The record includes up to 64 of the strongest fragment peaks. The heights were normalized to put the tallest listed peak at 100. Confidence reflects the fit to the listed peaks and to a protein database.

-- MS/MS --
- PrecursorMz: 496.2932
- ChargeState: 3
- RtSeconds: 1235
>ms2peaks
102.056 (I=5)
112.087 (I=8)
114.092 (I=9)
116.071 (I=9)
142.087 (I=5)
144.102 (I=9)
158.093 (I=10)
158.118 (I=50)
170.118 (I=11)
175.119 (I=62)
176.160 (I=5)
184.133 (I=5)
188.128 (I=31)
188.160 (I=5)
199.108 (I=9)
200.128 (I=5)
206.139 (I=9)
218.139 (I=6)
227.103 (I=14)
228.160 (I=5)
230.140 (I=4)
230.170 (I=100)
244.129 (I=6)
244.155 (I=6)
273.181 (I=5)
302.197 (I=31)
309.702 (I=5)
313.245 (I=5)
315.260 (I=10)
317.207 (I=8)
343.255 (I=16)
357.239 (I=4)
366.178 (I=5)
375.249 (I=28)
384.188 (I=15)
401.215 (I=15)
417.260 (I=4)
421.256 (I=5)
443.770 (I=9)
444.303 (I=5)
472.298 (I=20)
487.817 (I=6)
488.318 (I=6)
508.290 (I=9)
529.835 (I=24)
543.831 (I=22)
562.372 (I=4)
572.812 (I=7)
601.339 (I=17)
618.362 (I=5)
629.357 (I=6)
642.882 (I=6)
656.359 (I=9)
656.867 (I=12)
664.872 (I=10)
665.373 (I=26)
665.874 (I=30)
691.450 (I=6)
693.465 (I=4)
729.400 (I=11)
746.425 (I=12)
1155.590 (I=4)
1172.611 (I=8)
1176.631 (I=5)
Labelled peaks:
ion	m/z
Imm-E	102.056
Imm-R-NH3	112.087
y(1)-NH3+	158.093
y(1)+	175.119
whole tag	230.170
a(1)+	315.260
b(1)+	343.255
y(3)-NH3+	384.188
y(3)+	401.215
y(5)++	443.770
a(2)+	444.303
b(2)+	472.298
y(6)++	508.290
b(5)++	543.831
y(7)++	572.812
b(3)+	601.339
b(4)+	729.400
Top candidate: (+229.16)-LEEQK(+229.16)PER
Match confidence: 99%
Theoretical neutral mass: 1485.8557 Da
Precursor error: +1.4 ppm
Cleavages seen: 6 of 7
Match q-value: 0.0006
Organism: Mus musculus

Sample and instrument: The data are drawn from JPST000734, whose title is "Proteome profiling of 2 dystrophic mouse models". This sample is of Mus musculus origin. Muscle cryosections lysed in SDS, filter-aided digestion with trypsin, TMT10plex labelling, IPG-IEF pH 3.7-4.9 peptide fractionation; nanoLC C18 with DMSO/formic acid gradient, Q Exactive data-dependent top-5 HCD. Digestion enzyme: trypsin. Data were collected with HCD fragmentation on Q Exactive.